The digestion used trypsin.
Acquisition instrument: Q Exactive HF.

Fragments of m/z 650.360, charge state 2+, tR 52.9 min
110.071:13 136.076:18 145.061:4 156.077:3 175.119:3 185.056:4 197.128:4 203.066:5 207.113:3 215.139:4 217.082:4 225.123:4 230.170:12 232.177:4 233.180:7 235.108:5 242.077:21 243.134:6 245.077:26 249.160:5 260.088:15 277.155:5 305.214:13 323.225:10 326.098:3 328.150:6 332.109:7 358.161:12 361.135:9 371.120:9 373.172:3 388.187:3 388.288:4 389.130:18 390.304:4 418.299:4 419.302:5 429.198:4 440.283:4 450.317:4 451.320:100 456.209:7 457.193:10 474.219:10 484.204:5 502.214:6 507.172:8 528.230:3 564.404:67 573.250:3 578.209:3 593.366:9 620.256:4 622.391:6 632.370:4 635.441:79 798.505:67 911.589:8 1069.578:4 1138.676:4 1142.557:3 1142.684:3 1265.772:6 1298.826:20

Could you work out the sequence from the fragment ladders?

At charge 2+, a precursor m/z of 650.360 gives a neutral mass of 1298.705 Da.

Reading the y ions from the C-terminus, with water plus a proton (19.018) as the start:
y1 451.320: +432.302 = K(+304.21)
y2 564.404: +113.084 = L/I
y3 635.441: +71.037 = A
y4 798.505: +163.064 = Y
y5 911.589: +113.084 = L/I
The last y ion falls 388.12 short of MH+, which corresponds to an unread stretch

b ladder from the N-terminus, baseline proton = 1.007:
b2 145.061: +144.054 = a mass that would fit G + S
b3 260.088: +115.027 = D
b4 389.130: +129.042 = E
b5 502.214: +113.084 = L/I

That gives {144.054}DELYALK[TMTpro]; these steps do not settle the rest. Mass does not tell L from I, so L stands for either.

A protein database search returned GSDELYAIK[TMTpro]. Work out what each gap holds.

GS accounts for the 144.054 gap (calc. 144.053).
The whole peptide comes to 1298.704 Da, against 1298.705 measured.

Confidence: 99%
Fragment assignments:
ion	m/z
imm(Y)	136.076
b2	145.061
int(SD-H2O)	185.056
int(SD)	203.066
int(YA-CO)	207.113
int(EL-CO)	215.139
int(DE-CO)	217.082
int(EL-H2O)	225.123
int(YA)	235.108
b3-H2O	242.077
int(EL)	243.134
int(DE)	245.077
int(LY-CO)	249.160
b3	260.088
int(LY)	277.155
tag ion	305.214
int(SDE)	332.109
int(DEL)	358.161
a4	361.135
b4-H2O	371.120
b4	389.130
y1	451.320
a5	474.219
b5-H2O	484.204
b5	502.214
y2	564.404
y3	635.441
y4	798.505
y5	911.589